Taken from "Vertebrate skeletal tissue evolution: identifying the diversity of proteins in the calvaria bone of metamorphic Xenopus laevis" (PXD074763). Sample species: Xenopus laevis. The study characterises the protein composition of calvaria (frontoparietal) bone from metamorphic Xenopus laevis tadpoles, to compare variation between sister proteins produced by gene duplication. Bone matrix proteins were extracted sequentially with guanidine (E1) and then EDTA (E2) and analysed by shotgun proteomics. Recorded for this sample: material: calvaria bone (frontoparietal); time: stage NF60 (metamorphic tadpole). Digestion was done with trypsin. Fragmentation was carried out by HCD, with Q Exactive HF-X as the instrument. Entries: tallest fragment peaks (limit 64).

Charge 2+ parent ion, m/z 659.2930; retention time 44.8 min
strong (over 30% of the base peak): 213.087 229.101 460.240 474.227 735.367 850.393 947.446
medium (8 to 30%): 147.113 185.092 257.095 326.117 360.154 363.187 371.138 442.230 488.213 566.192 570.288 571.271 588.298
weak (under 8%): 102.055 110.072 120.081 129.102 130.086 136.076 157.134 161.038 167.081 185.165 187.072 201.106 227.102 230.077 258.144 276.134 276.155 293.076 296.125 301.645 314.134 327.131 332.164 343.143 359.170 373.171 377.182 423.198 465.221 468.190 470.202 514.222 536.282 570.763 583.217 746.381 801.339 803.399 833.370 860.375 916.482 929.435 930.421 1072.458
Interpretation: C[+39.9949]LNPDFQPSEK (prob. 75%); or other (prob. 25%)
Observed mass: 1316.571 Da
Interpreted peaks:
mz,ion
147.113,y1
276.155,y2
363.187,y3
460.240,y4
588.298,y5
735.367,y6
850.393,y7
947.446,y8
474.227,y8^2
257.095,b2
371.138,b3
468.190,b4
583.217,b5
129.102,y1-H2O
130.086,y1-NH3
258.144,y2-H2O
442.230,y4-H2O
570.288,y5-H2O
571.271,y5-NH3
833.370,y7-NH3
929.435,y8-H2O
930.421,y8-NH3
465.221,y8-H2O^2
566.192,b5-NH3
229.101,a2
343.143,a3
167.081,internal-PS-H2O
185.092,internal-PS
213.087,internal-PD
276.134,internal-FQ
296.125,internal-PSE-H2O
314.134,internal-PSE
327.131,internal-NPD
360.154,internal-PDF
488.213,internal-PDFQ
102.055,immonium E
120.081,immonium F